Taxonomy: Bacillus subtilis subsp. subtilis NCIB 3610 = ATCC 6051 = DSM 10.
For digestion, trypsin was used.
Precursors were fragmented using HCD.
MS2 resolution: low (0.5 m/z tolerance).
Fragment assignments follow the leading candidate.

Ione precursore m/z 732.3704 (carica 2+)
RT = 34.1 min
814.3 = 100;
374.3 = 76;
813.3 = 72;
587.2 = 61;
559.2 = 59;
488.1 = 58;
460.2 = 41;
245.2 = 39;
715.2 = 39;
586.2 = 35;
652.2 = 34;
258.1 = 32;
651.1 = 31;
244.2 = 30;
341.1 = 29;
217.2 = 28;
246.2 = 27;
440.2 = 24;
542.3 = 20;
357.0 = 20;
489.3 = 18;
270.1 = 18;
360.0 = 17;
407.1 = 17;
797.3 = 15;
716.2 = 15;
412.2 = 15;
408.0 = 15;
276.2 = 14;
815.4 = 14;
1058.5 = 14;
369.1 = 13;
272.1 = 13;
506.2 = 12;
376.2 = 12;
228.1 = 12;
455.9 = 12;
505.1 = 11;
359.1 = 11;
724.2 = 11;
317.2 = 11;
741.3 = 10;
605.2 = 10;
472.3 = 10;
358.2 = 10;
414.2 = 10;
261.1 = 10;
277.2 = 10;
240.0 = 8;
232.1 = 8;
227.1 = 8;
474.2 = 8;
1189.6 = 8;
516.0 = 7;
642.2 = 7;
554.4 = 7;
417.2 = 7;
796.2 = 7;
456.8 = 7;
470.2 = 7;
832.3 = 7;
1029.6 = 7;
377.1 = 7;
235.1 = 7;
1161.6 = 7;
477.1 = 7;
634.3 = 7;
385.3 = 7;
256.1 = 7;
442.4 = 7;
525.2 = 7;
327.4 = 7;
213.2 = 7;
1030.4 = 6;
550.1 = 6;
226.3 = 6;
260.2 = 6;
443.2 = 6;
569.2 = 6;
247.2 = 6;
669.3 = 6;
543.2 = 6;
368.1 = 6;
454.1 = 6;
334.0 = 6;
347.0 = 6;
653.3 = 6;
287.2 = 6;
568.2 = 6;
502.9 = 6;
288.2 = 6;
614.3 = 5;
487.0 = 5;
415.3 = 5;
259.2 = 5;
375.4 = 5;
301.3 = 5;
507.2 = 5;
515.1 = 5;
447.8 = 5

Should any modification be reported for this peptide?
No modifications to list.

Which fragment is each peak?
y2 (276.2), y3 (407.1), y4 (554.4), y5 (651.1), y7^2 (412.2), b2 (244.2), b4 (414.2), b5 (542.3), b8 (813.3), b9^2 (455.9), b2-17 (227.1), b5-17 (525.2), a3 (287.2), b5+i (543.2)

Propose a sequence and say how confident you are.
  RSAVQVGDPFMEK	0.99

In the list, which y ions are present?
y2, y3, y4, y5 and y7.